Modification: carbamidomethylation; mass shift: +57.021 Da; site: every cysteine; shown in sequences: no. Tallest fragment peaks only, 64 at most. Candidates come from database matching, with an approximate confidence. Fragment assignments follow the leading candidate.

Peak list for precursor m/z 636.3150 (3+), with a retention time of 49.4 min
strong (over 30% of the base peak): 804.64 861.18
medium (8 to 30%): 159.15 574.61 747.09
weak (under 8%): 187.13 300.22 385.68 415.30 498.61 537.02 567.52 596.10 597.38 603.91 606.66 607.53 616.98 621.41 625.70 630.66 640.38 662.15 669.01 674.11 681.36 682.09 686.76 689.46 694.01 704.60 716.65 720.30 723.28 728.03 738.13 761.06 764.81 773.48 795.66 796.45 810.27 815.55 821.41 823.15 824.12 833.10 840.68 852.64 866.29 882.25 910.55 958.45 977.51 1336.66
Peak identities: 977.51 y8, 567.52 y9^2, 616.98 y10^2, 681.36 y11^2, 747.09 y12^2, 804.64 y13^2, 861.18 y14^2, 574.61 y14^3, 607.53 y15^3, 187.13 b2, 159.15 a2, 630.66 prec-H2O^3
Match: SVLDMEVRKCISCGPR
Conf.: 99%
Elemental formula: C77H135N25O25S3 | Precursor mass error: +0.5 ppm | Intensity explained: 69% | Backbone bonds with an ion: 8 of 15 | Measured neutral mass: 1905.923 Da | Stretches of unproven order: K9-R16

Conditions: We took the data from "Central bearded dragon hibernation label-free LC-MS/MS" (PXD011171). This sample is of Pogona vitticeps origin. Proteolytic enzyme: trypsin. Analysis was carried out on Orbitrap Fusion Lumos. Low-resolution MS/MS; allow 0.5 m/z on fragment masses.